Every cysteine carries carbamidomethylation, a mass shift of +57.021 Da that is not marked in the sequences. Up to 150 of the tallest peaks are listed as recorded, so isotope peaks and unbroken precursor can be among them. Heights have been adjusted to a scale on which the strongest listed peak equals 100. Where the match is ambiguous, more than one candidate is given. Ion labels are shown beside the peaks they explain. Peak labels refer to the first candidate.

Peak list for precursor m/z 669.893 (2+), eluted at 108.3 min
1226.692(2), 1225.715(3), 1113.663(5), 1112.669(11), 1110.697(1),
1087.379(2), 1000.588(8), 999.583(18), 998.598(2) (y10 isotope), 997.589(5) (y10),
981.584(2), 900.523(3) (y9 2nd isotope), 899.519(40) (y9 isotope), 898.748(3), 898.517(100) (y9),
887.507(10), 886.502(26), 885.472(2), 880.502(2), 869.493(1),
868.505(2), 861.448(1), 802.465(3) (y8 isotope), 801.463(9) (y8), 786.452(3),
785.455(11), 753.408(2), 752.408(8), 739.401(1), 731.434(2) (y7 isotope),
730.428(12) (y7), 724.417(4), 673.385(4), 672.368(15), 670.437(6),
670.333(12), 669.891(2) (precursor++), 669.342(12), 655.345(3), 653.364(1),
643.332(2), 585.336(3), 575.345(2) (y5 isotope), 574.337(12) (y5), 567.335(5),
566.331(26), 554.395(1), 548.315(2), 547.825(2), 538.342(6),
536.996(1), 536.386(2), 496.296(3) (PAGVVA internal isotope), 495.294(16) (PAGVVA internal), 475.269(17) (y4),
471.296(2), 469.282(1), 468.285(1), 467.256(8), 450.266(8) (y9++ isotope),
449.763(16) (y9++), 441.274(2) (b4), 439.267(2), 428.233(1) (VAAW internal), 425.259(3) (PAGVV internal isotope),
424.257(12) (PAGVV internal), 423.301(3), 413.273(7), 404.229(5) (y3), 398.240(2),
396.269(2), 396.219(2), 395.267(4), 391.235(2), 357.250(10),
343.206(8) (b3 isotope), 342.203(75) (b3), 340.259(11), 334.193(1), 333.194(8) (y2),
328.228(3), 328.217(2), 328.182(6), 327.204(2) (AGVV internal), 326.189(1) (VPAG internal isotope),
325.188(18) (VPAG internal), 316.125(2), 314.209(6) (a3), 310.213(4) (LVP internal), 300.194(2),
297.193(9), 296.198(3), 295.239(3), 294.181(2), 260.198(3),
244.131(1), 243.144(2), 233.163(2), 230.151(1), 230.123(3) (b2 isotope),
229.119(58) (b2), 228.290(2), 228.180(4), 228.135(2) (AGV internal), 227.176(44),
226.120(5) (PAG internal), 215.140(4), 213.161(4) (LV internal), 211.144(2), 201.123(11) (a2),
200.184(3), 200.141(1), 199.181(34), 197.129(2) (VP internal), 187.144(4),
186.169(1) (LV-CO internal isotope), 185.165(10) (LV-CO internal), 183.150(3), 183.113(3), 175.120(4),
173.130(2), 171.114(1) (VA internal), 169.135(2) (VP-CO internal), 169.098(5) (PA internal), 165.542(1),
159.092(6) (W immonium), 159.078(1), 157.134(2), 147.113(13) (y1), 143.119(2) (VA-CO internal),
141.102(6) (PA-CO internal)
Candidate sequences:
#1 IDLVPAGVVAAWK: 0.99
Calculated mass: 1337.7707 Da; Backbone bonds with an ion: 10 of 12; Source protein: Guanine nucleotide-binding protein-like 1 (A0A8R2LXV7); Residues: 203-215; Organism: Bombyx mori; Observed mass: 1337.771 Da; Order taken from the database: I1-D2, G7-V8

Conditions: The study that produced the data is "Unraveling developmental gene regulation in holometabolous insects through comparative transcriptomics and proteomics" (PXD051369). The analysed material came from Bombyx mori. Sample conditions: material: whole animal; time: pupa, day 3 post-pupation; stage: pupa. Protein digestion was performed with trypsin. Tandem mass spectra were obtained on Orbitrap Exploris 480 by means of HCD fragmentation.